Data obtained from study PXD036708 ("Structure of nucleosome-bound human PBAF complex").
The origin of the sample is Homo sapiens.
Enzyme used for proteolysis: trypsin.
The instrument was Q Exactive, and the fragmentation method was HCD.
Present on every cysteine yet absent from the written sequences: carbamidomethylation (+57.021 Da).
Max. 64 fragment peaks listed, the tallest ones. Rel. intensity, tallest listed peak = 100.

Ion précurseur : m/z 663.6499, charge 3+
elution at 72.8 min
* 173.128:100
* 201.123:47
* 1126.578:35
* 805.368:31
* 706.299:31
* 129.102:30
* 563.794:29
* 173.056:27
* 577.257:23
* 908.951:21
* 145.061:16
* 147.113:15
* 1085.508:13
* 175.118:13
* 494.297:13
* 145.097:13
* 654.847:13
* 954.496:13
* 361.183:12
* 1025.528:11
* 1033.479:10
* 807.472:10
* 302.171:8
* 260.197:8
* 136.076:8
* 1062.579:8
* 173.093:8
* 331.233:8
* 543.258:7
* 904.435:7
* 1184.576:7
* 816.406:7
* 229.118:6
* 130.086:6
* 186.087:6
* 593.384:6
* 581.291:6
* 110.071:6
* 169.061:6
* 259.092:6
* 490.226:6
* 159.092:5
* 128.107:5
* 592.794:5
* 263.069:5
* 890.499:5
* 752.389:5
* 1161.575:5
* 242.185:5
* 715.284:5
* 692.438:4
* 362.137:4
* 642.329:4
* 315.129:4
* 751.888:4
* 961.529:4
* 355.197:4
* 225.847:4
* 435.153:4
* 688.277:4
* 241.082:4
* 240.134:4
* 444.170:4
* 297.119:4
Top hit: [Carbamyl]-EGQEEVLKEVVESEGER
Conf.: likely, 80%
Other possibilities: something unlisted (unlikely, 20%)
Fragment ions: 145.061 is a1 | 173.056 is b1 | 175.118 is y1 | 297.119 is int(GQE-H2O) | 315.129 is int(GQE) | 361.183 is y3 | 444.170 is int(GQEE) | 490.226 is y4 | 543.258 is b9(2+) | 577.257 is y5 | 581.291 is y10(2+) | 592.794 is b10(2+) | 642.329 is b11(2+) | 706.299 is y6 | 715.284 is b6 | 751.888 is y13(2+) | 752.389 is y13(2+) 13C | 805.368 is y7 | 816.406 is y14(2+) | 904.435 is y8 | 908.951 is y16(2+) | 1033.479 is y9 | 1085.508 is b9 | 1161.575 is y10 | 1184.576 is b10